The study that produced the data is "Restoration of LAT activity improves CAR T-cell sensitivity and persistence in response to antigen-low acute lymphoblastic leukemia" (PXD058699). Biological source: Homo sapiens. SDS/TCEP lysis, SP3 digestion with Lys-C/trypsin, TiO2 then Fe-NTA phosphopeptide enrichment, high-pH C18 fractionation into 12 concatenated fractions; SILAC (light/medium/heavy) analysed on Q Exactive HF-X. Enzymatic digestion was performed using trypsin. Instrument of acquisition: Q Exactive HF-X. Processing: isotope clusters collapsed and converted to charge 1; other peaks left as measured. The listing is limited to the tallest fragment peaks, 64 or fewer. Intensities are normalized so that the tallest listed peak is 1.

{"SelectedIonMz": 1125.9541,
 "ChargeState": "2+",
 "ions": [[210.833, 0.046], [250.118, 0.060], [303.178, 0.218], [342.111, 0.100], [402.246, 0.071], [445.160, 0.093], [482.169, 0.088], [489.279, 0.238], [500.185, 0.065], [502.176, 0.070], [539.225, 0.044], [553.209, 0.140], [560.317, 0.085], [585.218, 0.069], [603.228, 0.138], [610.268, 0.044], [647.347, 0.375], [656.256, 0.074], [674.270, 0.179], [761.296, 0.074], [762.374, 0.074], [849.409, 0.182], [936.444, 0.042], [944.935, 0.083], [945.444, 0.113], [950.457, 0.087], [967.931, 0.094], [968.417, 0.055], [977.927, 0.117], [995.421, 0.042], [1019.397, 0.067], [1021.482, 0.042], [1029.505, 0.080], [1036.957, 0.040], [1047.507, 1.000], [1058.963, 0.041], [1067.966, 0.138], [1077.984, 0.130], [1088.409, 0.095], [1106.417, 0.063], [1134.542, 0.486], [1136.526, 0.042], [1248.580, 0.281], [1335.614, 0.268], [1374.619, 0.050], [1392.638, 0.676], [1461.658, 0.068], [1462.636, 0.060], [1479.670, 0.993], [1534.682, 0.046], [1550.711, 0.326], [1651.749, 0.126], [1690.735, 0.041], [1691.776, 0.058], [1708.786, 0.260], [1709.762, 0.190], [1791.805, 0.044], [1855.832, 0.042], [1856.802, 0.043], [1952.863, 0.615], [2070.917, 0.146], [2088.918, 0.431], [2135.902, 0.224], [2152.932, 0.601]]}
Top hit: MS[Phospho]PM[Oxidation]GTASGSNSPTSDSASVQR (confidence 70%); or M[Oxidation]S[Phospho]PMGTASGSNSPTSDSASVQR (confidence 25%)
Protein's organism: Homo sapiens; Precursor neutral mass: 2249.894 Da
Peaks accounted for for the leading candidate: 303.178 (y2) | 402.246 (y3) | 445.160 (b4-H3PO4) | 489.279 (y4) | 502.176 (b5-H3PO4) | 560.317 (y5) | 603.228 (b6-H3PO4) | 647.347 (y6) | 674.270 (b7-H3PO4) | 761.296 (b8-H3PO4) | 762.374 (y7) | 849.409 (y8) | 950.457 (y9) | 967.931 (y20-H2O++) | 968.417 (y20-NH3++) | 1019.397 (b11-H3PO4) | 1029.505 (y10-H2O) | 1047.507 (y10) | 1106.417 (b12-H3PO4) | 1134.542 (y11) | 1248.580 (y12) | 1335.614 (y13) | 1374.619 (y14-H2O) | 1392.638 (y14) | 1461.658 (y15-H2O) | 1462.636 (y15-NH3) | 1479.670 (y15) | 1550.711 (y16) | 1651.749 (y17) | 1708.786 (y18) | 1791.805 (y19-CH4SO) | 1952.863 (y20)